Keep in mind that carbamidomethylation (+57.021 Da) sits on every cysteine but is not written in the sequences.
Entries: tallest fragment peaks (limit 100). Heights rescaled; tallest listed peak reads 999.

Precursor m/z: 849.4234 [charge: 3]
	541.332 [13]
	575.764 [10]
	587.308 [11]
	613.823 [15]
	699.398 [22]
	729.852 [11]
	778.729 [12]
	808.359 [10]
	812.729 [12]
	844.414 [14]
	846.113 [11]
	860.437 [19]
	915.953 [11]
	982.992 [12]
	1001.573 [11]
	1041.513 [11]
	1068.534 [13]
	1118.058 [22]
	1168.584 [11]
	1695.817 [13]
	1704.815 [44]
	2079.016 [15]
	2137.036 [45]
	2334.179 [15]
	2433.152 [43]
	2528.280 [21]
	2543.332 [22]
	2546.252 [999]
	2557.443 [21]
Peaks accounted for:
ion	m/z
y13-H2O++	729.852
y8+	860.437
y21+	2433.152
p+	2546.252
First choice: IPSLK[+86.0368]VDCAVLDCEDGVAENKK
Estimated confidence: 0.20
Next best: QAHTGPSALQPKADTQAQPQMQGR, 0.20; IPSLKVDCAVLDCEDGVAENKK[+86.0368], 0.10

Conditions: Organism: Mus musculus. Conditions of this sample: material: kidney. The proteins were cleaved with trypsin. The mass spectrometer used for acquisition was timsTOF Pro. These are deconvoluted peaks, so an ion of higher charge, the precursor included, can appear at its 1+ m/z.